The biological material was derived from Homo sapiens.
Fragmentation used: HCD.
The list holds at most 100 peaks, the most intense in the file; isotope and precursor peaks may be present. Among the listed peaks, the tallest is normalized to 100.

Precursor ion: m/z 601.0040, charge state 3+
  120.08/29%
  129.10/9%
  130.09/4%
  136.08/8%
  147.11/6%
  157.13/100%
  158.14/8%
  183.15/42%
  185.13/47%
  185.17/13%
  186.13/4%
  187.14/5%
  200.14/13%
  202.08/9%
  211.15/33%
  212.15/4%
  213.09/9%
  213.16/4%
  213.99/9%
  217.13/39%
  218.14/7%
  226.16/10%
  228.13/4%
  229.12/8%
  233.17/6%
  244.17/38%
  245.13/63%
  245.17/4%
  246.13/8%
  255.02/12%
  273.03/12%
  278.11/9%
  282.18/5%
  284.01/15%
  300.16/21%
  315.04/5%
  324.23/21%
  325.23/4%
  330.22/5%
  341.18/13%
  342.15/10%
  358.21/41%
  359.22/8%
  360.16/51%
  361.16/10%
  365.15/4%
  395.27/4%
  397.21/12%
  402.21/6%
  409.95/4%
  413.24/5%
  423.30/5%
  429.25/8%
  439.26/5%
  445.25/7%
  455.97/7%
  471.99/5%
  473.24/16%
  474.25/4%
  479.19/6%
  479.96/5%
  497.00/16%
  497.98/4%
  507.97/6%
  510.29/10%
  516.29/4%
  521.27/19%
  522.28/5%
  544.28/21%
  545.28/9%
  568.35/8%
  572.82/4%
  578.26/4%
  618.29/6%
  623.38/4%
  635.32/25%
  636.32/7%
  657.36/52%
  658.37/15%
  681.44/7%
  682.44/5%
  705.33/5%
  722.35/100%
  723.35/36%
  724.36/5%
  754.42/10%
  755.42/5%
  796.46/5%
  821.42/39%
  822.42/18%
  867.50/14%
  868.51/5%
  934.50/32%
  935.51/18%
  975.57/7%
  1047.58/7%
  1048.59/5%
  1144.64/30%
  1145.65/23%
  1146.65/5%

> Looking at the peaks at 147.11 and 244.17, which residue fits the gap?
The observed gap, 97.06, agrees with the residue mass of proline (P), 97.05.

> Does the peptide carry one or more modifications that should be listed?
No.

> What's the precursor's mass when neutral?
1799.990 Da, found by subtracting 1.00728 from the m/z and multiplying the difference by 3.

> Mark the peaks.
ion	m/z
y6+	722.35
a2+	157.13
PF internal	245.13
b6+	657.36
DPF internal	360.16
b2+	185.13
IP-CO internal	183.15
y3+	358.21
y7+	821.42
PF-CO internal	217.13
y2+	244.17
y6+ isotope	723.35
IP internal	211.15
y8+	934.50
y10+	1144.64
F immonium	120.08
y5+	635.32
y10+ isotope	1145.65
b3+	300.16
IPI internal	324.23
b5+	544.28
y4+	521.27
y8+ isotope	935.51
y7+ isotope	822.42
LDPF internal	473.24
b6+ isotope	658.37
b8+	867.50
LV-CO internal	185.17
y3-NH3+	341.18
b4+	397.21
DPF internal isotope	361.16
y2-H2O+	226.16
b7+	754.42
NY internal	278.11
y1-H2O+	129.10
DP internal	213.09
b5+ isotope	545.28
SN internal	202.08
PFIPI internal	568.35
PF internal isotope	246.13
y3+ isotope	359.22
LD internal	229.12
Y immonium	136.08
a2+ isotope	158.14
PFIPIL internal	681.44
y5+ isotope	636.32
PF-CO internal isotope	218.14
y9+	1047.58
y7-H2O++	402.21
y5-NH3+	618.29
y1+	147.11
SNYN internal	479.19
y10+ 2nd isotope	1146.65
PILV internal	423.30
y6-NH3+	705.33
b8+ isotope	868.51
PFIPIL internal isotope	682.44
b7+ isotope	755.42
y9+ isotope	1048.59
y4+ isotope	522.28
y6+ 2nd isotope	724.36
SNY internal	365.15
y10++	572.82
a5+	516.29
b2+ isotope	186.13
y1-NH3+	130.09
IP internal isotope	212.15
LV internal	213.16
LDPF internal isotope	474.25
IPI internal isotope	325.23
y2+ isotope	245.17

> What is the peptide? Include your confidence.
ALDPFIPILVSNYNPK
ID confidence: 99%
Next best: n/a